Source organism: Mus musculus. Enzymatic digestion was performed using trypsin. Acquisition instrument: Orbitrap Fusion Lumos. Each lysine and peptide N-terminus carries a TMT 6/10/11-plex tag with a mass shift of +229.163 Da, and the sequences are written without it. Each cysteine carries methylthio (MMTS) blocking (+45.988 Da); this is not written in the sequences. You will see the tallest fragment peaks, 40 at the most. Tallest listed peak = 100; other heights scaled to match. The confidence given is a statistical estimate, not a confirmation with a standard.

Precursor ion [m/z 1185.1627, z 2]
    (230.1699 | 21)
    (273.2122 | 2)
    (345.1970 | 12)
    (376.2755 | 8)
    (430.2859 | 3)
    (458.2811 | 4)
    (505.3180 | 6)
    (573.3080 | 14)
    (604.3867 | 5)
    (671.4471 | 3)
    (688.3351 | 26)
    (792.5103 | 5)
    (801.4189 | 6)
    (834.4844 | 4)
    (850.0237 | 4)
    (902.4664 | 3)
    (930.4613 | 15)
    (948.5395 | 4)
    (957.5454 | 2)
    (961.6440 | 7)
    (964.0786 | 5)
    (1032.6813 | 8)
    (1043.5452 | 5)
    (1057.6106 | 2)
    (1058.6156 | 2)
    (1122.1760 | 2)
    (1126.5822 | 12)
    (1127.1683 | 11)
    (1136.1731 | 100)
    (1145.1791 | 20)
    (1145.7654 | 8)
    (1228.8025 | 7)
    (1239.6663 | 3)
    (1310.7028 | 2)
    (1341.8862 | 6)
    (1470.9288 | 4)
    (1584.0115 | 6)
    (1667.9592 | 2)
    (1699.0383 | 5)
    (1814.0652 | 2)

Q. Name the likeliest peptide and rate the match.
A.
  DIDDLELT(+79.97)LAKVEK (prob. 99%)

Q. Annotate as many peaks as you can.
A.
tag ion	230.17
b1	345.20
y1	376.28
a2	430.29
b2	458.28
y2	505.32
b3	573.31
y3	604.39
y8-H3PO4++	671.45
b4	688.34
y10-H3PO4++	792.51
b5	801.42
b11-H3PO4++	834.48
y11-H3PO4++	850.02
a6	902.47
b6	930.46
b13-H3PO4++	948.54
y4	961.64
y13-H3PO4++	964.08
y5	1032.68
b7	1043.55
b8-H3PO4	1126.58
prec-H3PO4++	1136.17
y6	1145.77
y7-H3PO4	1228.80
b9-H3PO4	1239.67
b10-H3PO4	1310.70
y8-H3PO4	1341.89
y9-H3PO4	1470.93
y10-H3PO4	1584.01
b11-H3PO4	1667.96
y11-H3PO4	1699.04
y12-H3PO4	1814.07

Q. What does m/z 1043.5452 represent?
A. m/z 1043.5452 is identified as b7, representing the first 7 residues (DIDDLEL), charge 1+.

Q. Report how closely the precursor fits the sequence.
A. The calculated m/z comes out at 1185.1628, for an error of -0.1 ppm.

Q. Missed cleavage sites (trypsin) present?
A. 1: after K11.

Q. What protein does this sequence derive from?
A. Myosin-2 (Myh2, G3UW82), residues 960 to 973 (other genes whose proteins hold it: 6).